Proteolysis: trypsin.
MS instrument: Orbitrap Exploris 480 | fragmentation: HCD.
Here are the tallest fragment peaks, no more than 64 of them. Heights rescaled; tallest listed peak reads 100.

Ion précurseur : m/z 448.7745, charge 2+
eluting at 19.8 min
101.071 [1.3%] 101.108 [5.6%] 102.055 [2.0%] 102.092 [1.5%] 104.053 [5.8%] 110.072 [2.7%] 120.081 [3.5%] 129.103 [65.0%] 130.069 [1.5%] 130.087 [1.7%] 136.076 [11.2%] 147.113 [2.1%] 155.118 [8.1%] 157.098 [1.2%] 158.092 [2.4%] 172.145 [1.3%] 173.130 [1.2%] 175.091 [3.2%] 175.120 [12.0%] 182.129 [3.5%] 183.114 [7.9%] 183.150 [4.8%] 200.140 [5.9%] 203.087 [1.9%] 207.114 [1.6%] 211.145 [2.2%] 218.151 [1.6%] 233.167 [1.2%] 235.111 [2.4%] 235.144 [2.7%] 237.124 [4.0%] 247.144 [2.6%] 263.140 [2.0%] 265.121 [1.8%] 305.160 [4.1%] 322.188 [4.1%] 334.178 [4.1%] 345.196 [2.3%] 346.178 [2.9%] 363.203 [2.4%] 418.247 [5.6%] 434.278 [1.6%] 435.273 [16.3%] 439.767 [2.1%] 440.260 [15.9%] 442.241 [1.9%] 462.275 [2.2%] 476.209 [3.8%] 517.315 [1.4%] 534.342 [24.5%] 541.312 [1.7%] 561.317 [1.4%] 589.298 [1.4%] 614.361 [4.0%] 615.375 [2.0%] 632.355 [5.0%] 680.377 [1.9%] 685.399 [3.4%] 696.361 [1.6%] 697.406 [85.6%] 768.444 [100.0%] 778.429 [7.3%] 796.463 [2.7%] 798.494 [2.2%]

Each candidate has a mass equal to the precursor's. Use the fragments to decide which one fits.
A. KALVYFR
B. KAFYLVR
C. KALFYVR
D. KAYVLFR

D. b and y ions matched to peaks: 5 for A, 4 for B, 4 for C and 9 for D.

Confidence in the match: confident
Fragment annotation: {"101.108": "a1", "120.081": "Imm-F", "136.076": "Imm-Y", "158.092": "y1-NH3", "172.145": "a2", "175.120": "y1", "182.129": "b2-H2O", "183.114": "b2-NH3", "200.140": "b2", "235.144": "int(YV-CO)", "263.140": "int(YV)", "305.160": "y2-NH3", "322.188": "y2", "334.178": "int(AYV)", "345.196": "b3-H2O", "346.178": "b3-NH3", "363.203": "b3", "418.247": "y3-NH3", "434.278": "a4", "435.273": "y3", "439.767": "precursor-H2O^2+", "440.260": "precursor-NH3^2+", "462.275": "b4", "517.315": "y4-NH3", "534.342": "y4", "680.377": "y5-NH3", "697.406": "y5", "768.444": "y6"}